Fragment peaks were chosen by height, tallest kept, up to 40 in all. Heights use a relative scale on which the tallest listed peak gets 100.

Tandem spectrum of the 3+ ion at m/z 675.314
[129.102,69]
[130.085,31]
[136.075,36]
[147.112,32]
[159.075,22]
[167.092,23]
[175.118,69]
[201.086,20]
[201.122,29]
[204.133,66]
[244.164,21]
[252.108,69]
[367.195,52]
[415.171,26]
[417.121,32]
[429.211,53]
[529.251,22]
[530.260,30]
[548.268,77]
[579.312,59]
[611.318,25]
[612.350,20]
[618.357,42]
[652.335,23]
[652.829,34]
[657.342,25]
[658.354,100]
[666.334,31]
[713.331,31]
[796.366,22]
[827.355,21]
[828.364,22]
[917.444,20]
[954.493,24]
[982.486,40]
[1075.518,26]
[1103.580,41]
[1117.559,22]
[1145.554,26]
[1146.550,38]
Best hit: GH[Carbamidomethyl]YLNATAGTC[Carbamidomethyl]EEM[Oxidation]IKR - very weak; [Carbamidomethyl]-GHYLNATAGTC[Carbamidomethyl]EEM[Oxidation]IKR - very weak; [Carbamidomethyl]-GHYLNATAGTC[Carbamidomethyl]EEM[Oxidation]LKR - very weak
Measured neutral mass: 2022.920 Da
Peaks accounted for (top candidate):
ion	m/z
imm. Y	136.075
y1	175.118
b2	252.108
b3	415.171
b6	713.331
b7-H2O	796.366
y9-CH4SO	1075.518
y10-CH4SO	1146.550

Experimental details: Species: Arabidopsis thaliana. Sample conditions: material: anthers; time: flower stage 12-15; extract: immunoprecipitate. The digest was prepared with trypsin. Which instrument and fragmentation? LTQ and HCD.